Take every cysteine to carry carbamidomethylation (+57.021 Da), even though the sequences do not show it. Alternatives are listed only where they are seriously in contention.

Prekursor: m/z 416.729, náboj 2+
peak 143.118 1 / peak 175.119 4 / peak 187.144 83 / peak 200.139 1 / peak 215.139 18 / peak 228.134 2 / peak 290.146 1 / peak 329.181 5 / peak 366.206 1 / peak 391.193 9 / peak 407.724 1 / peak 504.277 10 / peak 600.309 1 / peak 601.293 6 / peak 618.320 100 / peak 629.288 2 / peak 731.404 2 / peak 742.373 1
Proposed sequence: TINLTDR [near certain, 99%]
Calculated monoisotopic mass: 831.4450 Da; Intensity explained: 98%; Bonds covered: 6 of 6; Order not shown by the fragments: none
Peaks accounted for: 175.119 = y1, 290.146 = y2, 391.193 = y3, 504.277 = y4, 618.320 = y5, 731.404 = y6, 366.206 = y6++, 215.139 = b2, 329.181 = b3, 600.309 = y5-H2O, 601.293 = y5-NH3, 187.144 = a2, 407.724 = precursor-H2O++, 200.139 = internal-IN-CO, 228.134 = internal-IN

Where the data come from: Fragmentation | HCD. These are synthetic peptides, not a digest.